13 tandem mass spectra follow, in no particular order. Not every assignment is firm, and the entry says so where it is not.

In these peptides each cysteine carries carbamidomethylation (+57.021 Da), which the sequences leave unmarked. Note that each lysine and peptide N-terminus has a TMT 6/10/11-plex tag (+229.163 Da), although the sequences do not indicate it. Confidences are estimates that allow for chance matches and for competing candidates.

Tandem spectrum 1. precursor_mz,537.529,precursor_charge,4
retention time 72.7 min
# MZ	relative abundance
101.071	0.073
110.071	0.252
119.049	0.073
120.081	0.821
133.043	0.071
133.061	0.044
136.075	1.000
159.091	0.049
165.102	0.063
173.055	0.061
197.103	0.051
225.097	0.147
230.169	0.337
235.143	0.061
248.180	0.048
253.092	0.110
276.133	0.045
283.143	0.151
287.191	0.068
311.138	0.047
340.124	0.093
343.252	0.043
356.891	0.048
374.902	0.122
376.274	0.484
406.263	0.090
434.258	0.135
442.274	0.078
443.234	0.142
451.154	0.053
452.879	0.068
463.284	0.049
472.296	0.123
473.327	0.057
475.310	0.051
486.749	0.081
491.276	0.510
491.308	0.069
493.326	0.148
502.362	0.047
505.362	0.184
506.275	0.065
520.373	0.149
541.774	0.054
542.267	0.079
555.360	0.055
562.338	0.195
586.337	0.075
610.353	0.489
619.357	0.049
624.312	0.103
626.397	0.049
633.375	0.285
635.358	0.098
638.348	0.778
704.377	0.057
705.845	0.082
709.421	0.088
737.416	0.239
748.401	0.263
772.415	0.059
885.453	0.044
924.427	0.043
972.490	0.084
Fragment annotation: 376.27 -> y1+ +K; 562.34 -> y3+ +AD; 633.38 -> y4+ +A; 748.40 -> y5+ +D; 885.45 -> y6+ +H; 443.23 -> y6++; 972.49 -> y7+ +S; 486.75 -> y7++; 624.31 -> y9++ +FQ; 705.85 -> y10++ +Y; 287.19 -> b1+ +G; 434.26 -> b2+ +F; 491.28 -> b3+ +G; 638.35 -> b4+ +F; 737.42 -> b5+ +V; 541.77 -> y8-H2O++; 542.27 -> y8-NH3++; 406.26 -> a2+; 463.28 -> a3+; 610.35 -> a4+; 709.42 -> a5+; 197.10 -> int. SH-CO; 225.10 -> int. SH; 253.09 -> int. HD; 276.13 -> int. FQ; 283.14 -> int. YF-CO; 311.14 -> int. YF; 340.12 -> int. SHD; 101.07 -> Q immonium; 110.07 -> H immonium; 120.08 -> F immonium; 136.08 -> Y immonium; 230.17 -> whole tag
Peptide call: GFGFVYFQSHDAADK
Chance of being right: 99%
Intensity explained: 77%
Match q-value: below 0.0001
Neutral mass: 2146.087 Da
Order not fixed by the main ion series: F7-Q8, A13-D14

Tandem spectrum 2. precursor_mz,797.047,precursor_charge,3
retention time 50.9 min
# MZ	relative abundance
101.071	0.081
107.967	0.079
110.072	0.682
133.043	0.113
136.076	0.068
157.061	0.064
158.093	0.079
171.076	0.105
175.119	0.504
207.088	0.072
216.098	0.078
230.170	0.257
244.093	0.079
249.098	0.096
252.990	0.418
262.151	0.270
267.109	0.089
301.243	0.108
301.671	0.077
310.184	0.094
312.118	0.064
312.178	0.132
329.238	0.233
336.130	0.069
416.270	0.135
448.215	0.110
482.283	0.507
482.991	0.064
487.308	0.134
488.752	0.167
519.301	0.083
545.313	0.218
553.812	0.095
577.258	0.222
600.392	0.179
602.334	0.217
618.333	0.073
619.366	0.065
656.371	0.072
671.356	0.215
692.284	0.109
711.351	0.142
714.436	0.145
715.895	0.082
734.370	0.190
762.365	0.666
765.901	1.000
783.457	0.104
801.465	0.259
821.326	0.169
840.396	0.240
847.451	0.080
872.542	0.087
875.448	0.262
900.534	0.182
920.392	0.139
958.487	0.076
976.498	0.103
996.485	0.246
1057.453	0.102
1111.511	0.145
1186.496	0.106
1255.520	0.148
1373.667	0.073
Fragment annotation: 175.12 -> y1+ +R; 312.18 -> y2+ +H; 482.28 -> y4+ +GL; 711.35 -> y6+ +ND; 840.40 -> y7+ +E; 996.49 -> y9+ +GV; 1111.51 -> y10+ +D; 329.24 -> b1+ +V; 416.27 -> b2+ +S; 545.31 -> b3+ +E; 602.33 -> b4+ +G; 762.37 -> b5+ +C; 875.45 -> b6+ +L; 976.50 -> b7+ +T; 158.09 -> y1-NH3+; 958.49 -> b7-H2O+; 301.24 -> a1+; 734.37 -> a5+; 847.45 -> a6+; 216.10 -> int. SQ; 244.09 -> int. QD; 101.07 -> Q immonium; 110.07 -> H immonium; 133.04 -> C(cam) immonium; 230.17 -> whole tag
Peptide call: VSEGCLTSSQDGVENDGLHR
Chance of being right: 99%
Intensity explained: 49%
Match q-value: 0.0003
Neutral mass: 2388.119 Da
Order not fixed by the main ion series: S8-Q10, G12-V13, N15-D16, G17-L18

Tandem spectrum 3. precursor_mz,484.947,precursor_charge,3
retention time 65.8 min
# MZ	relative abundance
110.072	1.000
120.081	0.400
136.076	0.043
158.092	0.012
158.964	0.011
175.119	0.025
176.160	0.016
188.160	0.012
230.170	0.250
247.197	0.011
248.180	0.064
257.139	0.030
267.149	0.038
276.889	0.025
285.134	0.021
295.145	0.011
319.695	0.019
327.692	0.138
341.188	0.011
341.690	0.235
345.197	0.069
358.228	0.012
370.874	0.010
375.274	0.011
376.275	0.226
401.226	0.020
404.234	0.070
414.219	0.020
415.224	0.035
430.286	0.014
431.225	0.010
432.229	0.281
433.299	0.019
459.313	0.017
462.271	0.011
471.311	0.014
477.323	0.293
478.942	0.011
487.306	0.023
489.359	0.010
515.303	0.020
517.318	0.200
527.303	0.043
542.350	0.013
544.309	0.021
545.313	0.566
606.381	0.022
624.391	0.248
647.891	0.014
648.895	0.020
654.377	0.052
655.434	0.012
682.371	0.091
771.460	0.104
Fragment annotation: 376.28 -> y1+ +K; 477.32 -> y2+ +T; 624.39 -> y3+ +F; 771.46 -> y4+ +F; 345.20 -> b1+ +D; 432.23 -> b2+ +S; 545.31 -> b3+ +L; 682.37 -> b4+ +H; 341.69 -> b4++; 415.22 -> b5++ +F; 459.31 -> y2-H2O+; 606.38 -> y3-H2O+; 414.22 -> b2-H2O+; 527.30 -> b3-H2O+; 404.23 -> a2+; 517.32 -> a3+; 654.38 -> a4+; 478.94 -> p-H2O+++; 257.14 -> int. HF-CO; 267.15 -> int. FF-CO; 285.13 -> int. HF; 295.15 -> int. FF; 110.07 -> H immonium; 120.08 -> F immonium; 230.17 -> whole tag
Peptide call: DSLHFFTK
Chance of being right: 99%
Intensity explained: 87%
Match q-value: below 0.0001
Neutral mass: 1451.819 Da
Order not fixed by the main ion series: none

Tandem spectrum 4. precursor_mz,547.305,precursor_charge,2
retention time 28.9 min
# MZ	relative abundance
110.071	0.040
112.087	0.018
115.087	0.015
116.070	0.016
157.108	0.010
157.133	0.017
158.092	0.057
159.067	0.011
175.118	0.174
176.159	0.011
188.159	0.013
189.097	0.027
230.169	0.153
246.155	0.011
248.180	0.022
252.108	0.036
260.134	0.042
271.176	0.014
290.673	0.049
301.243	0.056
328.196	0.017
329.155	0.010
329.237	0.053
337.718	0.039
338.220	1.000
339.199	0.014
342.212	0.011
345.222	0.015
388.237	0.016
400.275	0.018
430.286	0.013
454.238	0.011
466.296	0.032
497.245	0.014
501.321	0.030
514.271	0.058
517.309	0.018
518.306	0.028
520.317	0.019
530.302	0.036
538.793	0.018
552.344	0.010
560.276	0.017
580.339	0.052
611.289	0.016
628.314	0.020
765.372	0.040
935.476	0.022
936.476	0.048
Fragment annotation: 175.12 -> y1+ +R; 514.27 -> y5+; 628.31 -> y6+ +N; 765.37 -> y7+ +H; 329.24 -> b1+ +V; 466.30 -> b2+ +H; 580.34 -> b3+ +N; 339.20 -> b4++ +P; 157.11 -> y1-H2O+; 158.09 -> y1-NH3+; 329.16 -> y3-NH3+; 497.25 -> y5-NH3+; 611.29 -> y6-NH3+; 301.24 -> a1+; 552.34 -> a3+; 538.79 -> p-NH3++; 110.07 -> H immonium; 112.09 -> R-NH3 immonium; 230.17 -> whole tag
Peptide call: VHNPAGNR
Chance of being right: 98%
Intensity explained: 34%
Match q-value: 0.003
Neutral mass: 1092.595 Da
Order not fixed by the main ion series: A5-N7

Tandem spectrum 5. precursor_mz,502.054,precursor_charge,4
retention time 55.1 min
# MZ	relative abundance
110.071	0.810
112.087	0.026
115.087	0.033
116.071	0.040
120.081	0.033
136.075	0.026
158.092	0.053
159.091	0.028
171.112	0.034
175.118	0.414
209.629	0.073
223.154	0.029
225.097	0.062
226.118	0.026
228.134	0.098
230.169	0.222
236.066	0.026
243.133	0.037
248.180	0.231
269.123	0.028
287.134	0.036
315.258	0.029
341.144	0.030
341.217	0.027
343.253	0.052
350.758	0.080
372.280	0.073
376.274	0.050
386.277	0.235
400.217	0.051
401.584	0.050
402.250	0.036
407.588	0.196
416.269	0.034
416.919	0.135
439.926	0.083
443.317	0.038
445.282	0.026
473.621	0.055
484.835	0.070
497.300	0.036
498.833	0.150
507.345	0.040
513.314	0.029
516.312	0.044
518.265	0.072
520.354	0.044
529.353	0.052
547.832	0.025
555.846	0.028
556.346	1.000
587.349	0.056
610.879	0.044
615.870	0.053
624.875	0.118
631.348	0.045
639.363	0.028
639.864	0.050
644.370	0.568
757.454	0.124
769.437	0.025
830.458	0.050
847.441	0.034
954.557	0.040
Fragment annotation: 175.12 -> y1+ +R; 516.31 -> y4+ +VLE; 587.35 -> y5+ +A; 644.37 -> y6+ +G; 757.45 -> y7+ +I; 343.25 -> b1+ +I; 350.76 -> b2++ +K; 386.28 -> b3++ +A; 498.83 -> b5++ +PQ; 556.35 -> b6++ +D; 624.88 -> b7++ +H; 416.92 -> b7+++; 473.62 -> b9+++ +IG; 497.30 -> b10+++ +A; 158.09 -> y1-NH3+; 287.13 -> y2-NH3+; 400.22 -> y3-NH3+; 547.83 -> b6-NH3++; 615.87 -> b7-H2O++; 315.26 -> a1+; 171.11 -> int. IG; 226.12 -> int. PQ; 228.13 -> int. GAV; 243.13 -> int. LE; 341.14 -> int. PQD; 341.22 -> int. IGAV; 110.07 -> H immonium; 112.09 -> R-NH3 immonium; 230.17 -> whole tag
Peptide call: IKAPQDHIGAVLER
Chance of being right: 99%
Intensity explained: 71%
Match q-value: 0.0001
Neutral mass: 2004.187 Da
Order not fixed by the main ion series: P4-Q5, V11-E13

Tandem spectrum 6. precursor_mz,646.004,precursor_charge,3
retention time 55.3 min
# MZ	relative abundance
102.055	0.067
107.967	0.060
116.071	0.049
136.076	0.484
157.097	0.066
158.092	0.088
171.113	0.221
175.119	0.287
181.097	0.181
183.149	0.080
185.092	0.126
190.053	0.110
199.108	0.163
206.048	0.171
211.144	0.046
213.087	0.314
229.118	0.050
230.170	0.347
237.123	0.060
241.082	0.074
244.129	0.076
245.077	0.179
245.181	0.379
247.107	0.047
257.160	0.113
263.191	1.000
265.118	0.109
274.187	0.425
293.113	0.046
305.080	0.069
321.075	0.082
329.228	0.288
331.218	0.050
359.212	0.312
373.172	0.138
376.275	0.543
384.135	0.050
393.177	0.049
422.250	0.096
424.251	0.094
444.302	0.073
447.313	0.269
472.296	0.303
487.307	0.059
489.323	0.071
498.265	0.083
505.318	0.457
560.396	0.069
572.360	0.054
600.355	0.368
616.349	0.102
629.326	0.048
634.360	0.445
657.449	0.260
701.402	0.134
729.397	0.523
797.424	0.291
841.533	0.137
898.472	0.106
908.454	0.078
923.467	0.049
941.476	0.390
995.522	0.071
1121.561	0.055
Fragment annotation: 376.28 -> y1+ +K; 505.32 -> y2+ +E; 634.36 -> y3+ +E; 797.42 -> y4+ +Y; 898.47 -> y5+ +T; 995.52 -> y6+ +P; 498.27 -> y6++; 359.21 -> b1+ +E; 472.30 -> b2+ +I; 600.36 -> b3+ +Q; 729.40 -> b4+ +E; 941.48 -> b6+ +PD; 487.31 -> y2-H2O+; 616.35 -> y3-H2O+; 923.47 -> b6-H2O+; 1121.56 -> b8-H2O+; 331.22 -> a1+; 444.30 -> a2+; 572.36 -> a3+; 701.40 -> a4+; 171.11 -> int. PT-CO; 181.10 -> int. PT-H2O; 185.09 -> int. PD-CO; 199.11 -> int. PT; 213.09 -> int. PD; 237.12 -> int. TY-CO; 247.11 -> int. TY-H2O; 265.12 -> int. TY; 293.11 -> int. YE; 102.06 -> E immonium; 136.08 -> Y immonium; 230.17 -> whole tag
Peptide call: EIQEPDPTYEEK
Chance of being right: 99%
Intensity explained: 57%
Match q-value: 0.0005
Neutral mass: 1934.990 Da
Order not fixed by the main ion series: P5-D6

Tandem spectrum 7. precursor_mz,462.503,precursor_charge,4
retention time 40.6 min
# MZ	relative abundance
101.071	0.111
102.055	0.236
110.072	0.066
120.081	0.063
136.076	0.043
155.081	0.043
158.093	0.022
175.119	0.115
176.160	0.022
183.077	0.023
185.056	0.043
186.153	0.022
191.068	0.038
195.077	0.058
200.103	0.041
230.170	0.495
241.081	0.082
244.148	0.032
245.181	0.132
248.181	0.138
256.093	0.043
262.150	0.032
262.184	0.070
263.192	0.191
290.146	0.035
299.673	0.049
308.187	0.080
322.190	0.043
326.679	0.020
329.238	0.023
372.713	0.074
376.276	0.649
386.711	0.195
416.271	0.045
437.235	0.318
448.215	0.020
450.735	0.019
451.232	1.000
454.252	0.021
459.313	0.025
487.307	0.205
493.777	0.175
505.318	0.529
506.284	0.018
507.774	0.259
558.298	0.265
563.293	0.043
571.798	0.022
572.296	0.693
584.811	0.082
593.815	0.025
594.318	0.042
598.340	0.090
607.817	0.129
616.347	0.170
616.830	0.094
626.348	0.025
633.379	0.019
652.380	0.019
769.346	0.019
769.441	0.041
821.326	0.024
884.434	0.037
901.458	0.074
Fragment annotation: 376.28 -> y1+ +K; 505.32 -> y2+ +E; 633.38 -> y3+ +Q; 322.19 -> b3++ +QRE; 386.71 -> b4++ +E; 901.46 -> b5+ +E; 451.23 -> b5++; 507.77 -> b6++ +I; 572.30 -> b7++ +E; 607.82 -> b8++ +A; 487.31 -> y2-H2O+; 616.35 -> y3-NH3+; 308.19 -> y3-H2O++; 593.82 -> y8-H2O++; 626.35 -> b3-NH3+; 884.43 -> b5-NH3+; 563.29 -> b7-H2O++; 200.10 -> int. AQ; 101.07 -> Q immonium; 102.06 -> E immonium; 230.17 -> whole tag
Peptide call: QREEEIEAQEK
Chance of being right: 99%
Intensity explained: 64%
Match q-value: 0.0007
Neutral mass: 1845.983 Da
Order not fixed by the main ion series: Q1-E3

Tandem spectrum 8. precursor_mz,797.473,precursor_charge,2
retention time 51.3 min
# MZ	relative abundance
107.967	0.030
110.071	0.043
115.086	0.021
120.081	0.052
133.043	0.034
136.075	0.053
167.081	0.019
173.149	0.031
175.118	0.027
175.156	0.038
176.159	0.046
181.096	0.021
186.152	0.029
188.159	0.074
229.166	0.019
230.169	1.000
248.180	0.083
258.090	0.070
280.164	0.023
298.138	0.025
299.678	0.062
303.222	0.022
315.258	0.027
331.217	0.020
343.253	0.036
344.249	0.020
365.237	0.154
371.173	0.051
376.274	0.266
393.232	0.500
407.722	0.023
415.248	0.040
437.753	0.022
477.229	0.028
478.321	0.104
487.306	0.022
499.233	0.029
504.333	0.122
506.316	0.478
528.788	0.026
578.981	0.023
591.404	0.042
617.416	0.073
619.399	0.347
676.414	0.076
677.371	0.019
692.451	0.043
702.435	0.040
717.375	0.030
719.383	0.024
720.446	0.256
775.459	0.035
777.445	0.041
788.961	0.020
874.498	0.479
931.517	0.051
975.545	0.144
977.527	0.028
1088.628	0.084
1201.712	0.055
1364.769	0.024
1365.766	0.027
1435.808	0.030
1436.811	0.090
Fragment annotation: 376.27 -> y1+ +K; 504.33 -> y2+ +Q; 617.42 -> y3+ +L; 777.45 -> y4+ +C; 874.50 -> y5+ +P; 437.75 -> y5++; 975.55 -> y6+ +T; 1088.63 -> y7+ +L; 1201.71 -> y8+ +L; 393.23 -> b1+ +Y; 506.32 -> b2+ +L; 619.40 -> b3+ +L; 720.45 -> b4+ +T; 977.53 -> b6+ +PC; 487.31 -> y2-NH3+; 702.44 -> b4-H2O+; 365.24 -> a1+; 478.32 -> a2+; 591.40 -> a3+; 692.45 -> a4+; 788.96 -> p-NH3++; 258.09 -> int. PC; 371.17 -> int. PCL; 499.23 -> int. PCLQ; 133.04 -> C(cam) immonium; 136.08 -> Y immonium; 230.17 -> whole tag
Peptide call: YLLTPCLQK
Chance of being right: 99%
Intensity explained: 78%
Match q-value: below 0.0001
Neutral mass: 1592.931 Da
Order not fixed by the main ion series: none

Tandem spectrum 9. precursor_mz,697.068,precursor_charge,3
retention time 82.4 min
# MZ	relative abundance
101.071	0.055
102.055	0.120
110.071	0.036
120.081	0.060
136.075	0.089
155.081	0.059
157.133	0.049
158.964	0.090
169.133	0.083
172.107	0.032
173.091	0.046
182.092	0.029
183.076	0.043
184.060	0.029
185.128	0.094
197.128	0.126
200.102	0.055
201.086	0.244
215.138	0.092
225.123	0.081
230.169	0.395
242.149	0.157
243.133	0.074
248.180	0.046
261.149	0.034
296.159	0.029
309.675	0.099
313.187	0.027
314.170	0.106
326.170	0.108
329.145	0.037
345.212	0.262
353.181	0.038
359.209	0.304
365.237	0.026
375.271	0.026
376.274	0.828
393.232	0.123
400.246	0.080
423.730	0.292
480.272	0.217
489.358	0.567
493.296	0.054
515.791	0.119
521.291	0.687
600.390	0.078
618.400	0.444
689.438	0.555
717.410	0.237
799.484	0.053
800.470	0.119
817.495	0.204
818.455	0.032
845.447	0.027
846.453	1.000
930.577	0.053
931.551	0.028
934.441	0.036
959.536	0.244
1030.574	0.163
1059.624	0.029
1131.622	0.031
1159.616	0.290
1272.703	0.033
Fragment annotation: 376.27 -> y1+ +K; 489.36 -> y2+ +L; 618.40 -> y3+ +E; 689.44 -> y4+ +A; 817.50 -> y5+ +Q; 930.58 -> y6+ +L; 1059.62 -> y7+ +E; 393.23 -> b1+ +Y; 521.29 -> b2+ +Q; 717.41 -> b4+ +PV; 846.45 -> b5+ +E; 959.54 -> b6+ +L; 1030.57 -> b7+ +A; 1159.62 -> b8+ +E; 1272.70 -> b9+ +L; 600.39 -> y3-H2O+; 799.48 -> y5-H2O+; 800.47 -> y5-NH3+; 400.25 -> y5-H2O++; 365.24 -> a1+; 493.30 -> a2+; 818.46 -> a5+; 1131.62 -> a8+; 157.13 -> int. LA-CO; 169.13 -> int. PV-CO; 172.11 -> int. QA-CO; 173.09 -> int. AE-CO; 183.08 -> int. AE-H2O; 185.13 -> int. LA; 197.13 -> int. PV; 200.10 -> int. QA; 201.09 -> int. AE; 215.14 -> int. EL-CO; 225.12 -> int. EL-H2O; 242.15 -> int. LQ; 243.13 -> int. EL; 296.16 -> int. ELA-H2O; 313.19 -> int. LQA; 314.17 -> int. ELA; 326.17 -> int. PVE; 329.15 -> int. QAE; 101.07 -> Q immonium; 102.06 -> E immonium; 136.08 -> Y immonium; 230.17 -> whole tag
Peptide call: YQPVELAELQAELK
Chance of being right: 99%
Intensity explained: 81%
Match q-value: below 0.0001
Neutral mass: 2088.182 Da
Order not fixed by the main ion series: P3-V4

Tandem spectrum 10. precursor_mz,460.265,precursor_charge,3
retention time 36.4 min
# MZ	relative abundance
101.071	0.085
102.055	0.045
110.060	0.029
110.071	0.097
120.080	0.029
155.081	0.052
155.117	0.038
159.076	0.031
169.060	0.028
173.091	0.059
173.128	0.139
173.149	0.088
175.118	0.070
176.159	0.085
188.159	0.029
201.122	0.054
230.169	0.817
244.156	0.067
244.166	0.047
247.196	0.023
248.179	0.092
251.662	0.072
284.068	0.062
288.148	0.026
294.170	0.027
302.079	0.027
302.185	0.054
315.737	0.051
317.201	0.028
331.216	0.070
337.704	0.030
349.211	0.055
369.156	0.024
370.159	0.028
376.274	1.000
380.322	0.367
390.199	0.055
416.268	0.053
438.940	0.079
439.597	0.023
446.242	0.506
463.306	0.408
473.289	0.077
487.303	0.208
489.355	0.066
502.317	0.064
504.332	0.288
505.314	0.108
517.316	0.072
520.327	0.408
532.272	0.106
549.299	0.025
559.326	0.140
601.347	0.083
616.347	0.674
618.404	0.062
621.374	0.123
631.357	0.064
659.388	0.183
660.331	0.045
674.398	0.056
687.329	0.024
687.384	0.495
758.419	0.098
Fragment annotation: 376.27 -> y1+ +K; 463.31 -> y2+ +S; 520.33 -> y3+ +G; 621.37 -> y4+ +T; 331.22 -> b1+ +T; 446.24 -> b2+ +D; 559.33 -> b3+ +L; 616.35 -> b4+ +G; 687.38 -> b5+ +A; 758.42 -> b6+ +A; 502.32 -> y3-H2O+; 251.66 -> y3-H2O++; 302.19 -> y4-H2O++; 674.40 -> y5-H2O+; 337.70 -> y5-H2O++; 659.39 -> a5+; 155.08 -> int. AT-H2O; 159.08 -> int. TG; 173.09 -> int. AT; 230.17 -> whole tag
Peptide call: TDLGAATGSK
Chance of being right: 90%
Intensity explained: 63%
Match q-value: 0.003
Neutral mass: 1377.773 Da
Order not fixed by the main ion series: none

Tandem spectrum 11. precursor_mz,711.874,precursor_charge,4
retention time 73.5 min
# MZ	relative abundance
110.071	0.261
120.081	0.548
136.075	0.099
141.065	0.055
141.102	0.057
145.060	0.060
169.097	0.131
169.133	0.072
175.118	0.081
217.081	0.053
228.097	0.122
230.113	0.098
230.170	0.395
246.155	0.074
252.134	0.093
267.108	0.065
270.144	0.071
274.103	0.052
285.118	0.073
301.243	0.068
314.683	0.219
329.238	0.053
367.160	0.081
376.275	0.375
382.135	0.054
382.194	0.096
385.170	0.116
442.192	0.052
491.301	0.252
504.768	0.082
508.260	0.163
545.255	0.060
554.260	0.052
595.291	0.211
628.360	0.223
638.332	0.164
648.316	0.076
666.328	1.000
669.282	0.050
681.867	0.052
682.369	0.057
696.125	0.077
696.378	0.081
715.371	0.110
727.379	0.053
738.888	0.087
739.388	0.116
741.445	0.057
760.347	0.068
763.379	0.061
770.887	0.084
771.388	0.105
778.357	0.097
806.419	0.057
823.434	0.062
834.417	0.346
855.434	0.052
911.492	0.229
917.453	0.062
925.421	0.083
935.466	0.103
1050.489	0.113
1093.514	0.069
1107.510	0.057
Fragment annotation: 376.28 -> y1+ +K; 491.30 -> y2+ +D; 246.16 -> y2++; 628.36 -> y3+ +H; 314.68 -> y3++; 741.45 -> y4+ +L; 329.24 -> b1+ +V; 770.89 -> b9++; 727.38 -> b5-CH4SO+; 301.24 -> a1+; 110.07 -> H immonium; 120.08 -> F immonium; 136.08 -> Y immonium; 230.17 -> whole tag; 771.39 -> b9++ 13C
Peptide call: VAM[+15.9949]EDYKDNPAFTFLHDK
Chance of being right: 90%
Intensity explained: 35%
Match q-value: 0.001
Neutral mass: 2843.467 Da
Order not fixed by the main ion series: A2-N9, P10-F14

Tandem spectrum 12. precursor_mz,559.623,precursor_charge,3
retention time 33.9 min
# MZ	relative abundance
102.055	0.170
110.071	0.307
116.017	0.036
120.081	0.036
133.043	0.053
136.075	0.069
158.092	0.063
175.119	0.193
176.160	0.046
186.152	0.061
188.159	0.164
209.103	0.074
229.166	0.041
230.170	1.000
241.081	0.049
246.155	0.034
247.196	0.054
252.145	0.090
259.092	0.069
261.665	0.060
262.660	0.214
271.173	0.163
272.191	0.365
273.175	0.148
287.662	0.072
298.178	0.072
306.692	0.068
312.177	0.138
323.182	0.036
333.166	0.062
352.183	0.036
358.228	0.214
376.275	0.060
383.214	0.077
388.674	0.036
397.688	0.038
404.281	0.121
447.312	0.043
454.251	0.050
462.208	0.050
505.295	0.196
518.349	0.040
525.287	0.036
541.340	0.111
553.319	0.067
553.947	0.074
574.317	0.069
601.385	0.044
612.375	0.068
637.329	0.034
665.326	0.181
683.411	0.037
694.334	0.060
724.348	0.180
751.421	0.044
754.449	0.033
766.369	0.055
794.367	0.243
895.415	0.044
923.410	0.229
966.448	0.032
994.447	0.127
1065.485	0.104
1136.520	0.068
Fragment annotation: 175.12 -> y1+ +R; 683.41 -> y6+; 754.45 -> y7+ +A; 923.41 -> b6+; 994.45 -> b7+ +A; 158.09 -> y1-NH3+; 553.32 -> y5-NH3+; 895.42 -> a6+; 966.45 -> a7+; 553.95 -> p-NH3+++; 230.17 -> whole tag
Peptide call: DM[+15.9949]GLM[+15.9949]NAIGLQPR
Chance of being right: 45%
Neutral mass: 1675.847 Da

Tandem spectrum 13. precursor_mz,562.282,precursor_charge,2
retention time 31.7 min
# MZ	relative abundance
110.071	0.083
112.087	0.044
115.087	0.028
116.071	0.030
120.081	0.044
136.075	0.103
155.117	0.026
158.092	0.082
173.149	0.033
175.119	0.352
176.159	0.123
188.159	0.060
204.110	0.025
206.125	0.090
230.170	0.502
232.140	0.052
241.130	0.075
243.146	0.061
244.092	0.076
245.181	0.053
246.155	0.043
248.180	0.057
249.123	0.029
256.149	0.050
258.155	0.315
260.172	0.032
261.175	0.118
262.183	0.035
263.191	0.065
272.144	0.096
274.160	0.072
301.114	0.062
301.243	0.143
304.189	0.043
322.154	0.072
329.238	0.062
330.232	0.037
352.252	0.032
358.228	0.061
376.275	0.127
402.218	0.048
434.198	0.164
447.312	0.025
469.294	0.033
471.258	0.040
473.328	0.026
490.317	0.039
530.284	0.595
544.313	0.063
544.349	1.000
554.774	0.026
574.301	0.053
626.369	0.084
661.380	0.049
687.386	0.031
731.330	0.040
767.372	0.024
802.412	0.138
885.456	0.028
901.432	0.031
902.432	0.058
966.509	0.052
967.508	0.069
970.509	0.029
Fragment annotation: 175.12 -> y1+ +R; 322.15 -> y2+ +M[+15.9949]; 402.22 -> b2+ +GD; 574.30 -> b4+ +TA; 687.39 -> b5+ +L; 802.41 -> b6+ +D; 158.09 -> y1-NH3+; 258.16 -> y2-CH4SO+; 530.28 -> p-CH4SO++; 112.09 -> R-NH3 immonium; 230.17 -> whole tag
Peptide call: GDTALDM[+15.9949]R
Chance of being right: 90%
Intensity explained: 36%
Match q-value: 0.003
Neutral mass: 1122.549 Da
Order not fixed by the main ion series: G1-D2, T3-A4

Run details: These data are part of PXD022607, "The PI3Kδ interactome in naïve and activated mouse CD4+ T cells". The material is from Mus musculus. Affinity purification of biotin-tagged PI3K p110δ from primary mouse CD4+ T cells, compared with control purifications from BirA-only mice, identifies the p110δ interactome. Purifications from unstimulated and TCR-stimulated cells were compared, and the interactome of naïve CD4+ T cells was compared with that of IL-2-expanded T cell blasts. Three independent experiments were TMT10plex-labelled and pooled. Streptavidin pull-down of p110δ-AviTag or control from lysates; in-gel trypsin digestion; TMT10plex labelling; high-pH reversed-phase fractionation; nLC-MS/MS on Q Exactive Plus with HCD. The sample: material: CD4+ T cell blasts; extract: streptavidin affinity purification; mixed: p110δ-AviTag vs control pull-down, unstimulated vs TCR-stimulated. Enzyme used for proteolysis: trypsin. How were the spectra acquired? On Q Exactive Plus, using HCD.